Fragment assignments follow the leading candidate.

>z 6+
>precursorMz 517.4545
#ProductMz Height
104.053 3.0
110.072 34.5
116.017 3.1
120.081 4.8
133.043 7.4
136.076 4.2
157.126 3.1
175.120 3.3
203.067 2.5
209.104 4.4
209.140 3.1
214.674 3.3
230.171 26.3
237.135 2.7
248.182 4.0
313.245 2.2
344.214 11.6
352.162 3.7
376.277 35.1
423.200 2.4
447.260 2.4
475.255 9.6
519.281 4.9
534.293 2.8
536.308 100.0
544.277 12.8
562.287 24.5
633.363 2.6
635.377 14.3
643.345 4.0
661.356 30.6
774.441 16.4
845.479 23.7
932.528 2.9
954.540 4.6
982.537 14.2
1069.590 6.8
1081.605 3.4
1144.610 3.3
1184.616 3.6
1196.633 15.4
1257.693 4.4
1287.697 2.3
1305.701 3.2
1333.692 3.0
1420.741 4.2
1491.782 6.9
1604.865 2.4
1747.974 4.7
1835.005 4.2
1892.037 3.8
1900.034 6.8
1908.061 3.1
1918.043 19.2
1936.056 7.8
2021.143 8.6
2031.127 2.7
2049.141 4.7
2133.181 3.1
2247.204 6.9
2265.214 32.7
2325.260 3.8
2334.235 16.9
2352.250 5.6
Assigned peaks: imm M = 104.053; imm H = 110.072; imm C(cam) = 133.043; DS internal = 203.067; AH internal = 209.104; HV-CO internal = 209.140; intact tag = 230.171; HV internal = 237.135; b1 = 344.214; HVD internal = 352.162; y1 = 376.277; AHVD internal = 423.200; a2 = 447.260; b2 = 475.255; y2-NH3 = 519.281; a3 = 534.293; y2 = 536.308; b3-H2O = 544.277; b3 = 562.287; a4 = 633.363; y3 = 635.377; b4-H2O = 643.345; b4 = 661.356; b5 = 774.441; b6 = 845.479; a7 = 954.540; b7 = 982.537; b8 = 1081.605; b9 = 1196.633; a10 = 1305.701; b10 = 1333.692; b12 = 1747.974; b13 = 1835.005; a14 = 1908.061; b14-H2O = 1918.043; b14 = 1936.056; a15 = 2021.143; b15-H2O = 2031.127; b15 = 2049.141; b17-H2O = 2247.204; b17 = 2265.214; b18-H2O = 2334.235; b18 = 2352.250
Match: [TMT6plex]-NMSVIAHVDHGK[TMT6plex]STLTDSLVC[Carbamidomethyl]K[TMT6plex] (confidence 99%)
Chemical formula: C125[13C]12H230N33[15N]3O40S2; Mass error: +0.3 ppm; Protein match: Elongation factor 2 (EEF2, P13639); Residues: 21-42

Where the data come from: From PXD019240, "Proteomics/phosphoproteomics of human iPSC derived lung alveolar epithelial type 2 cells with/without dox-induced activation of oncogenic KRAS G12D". The analysed material came from Homo sapiens. Enzyme: trypsin. Measurements were performed with Q Exactive HF-X as the instrument. Peaks come from MaxQuant's processed lists, in which most multiply charged fragments are given as 1+.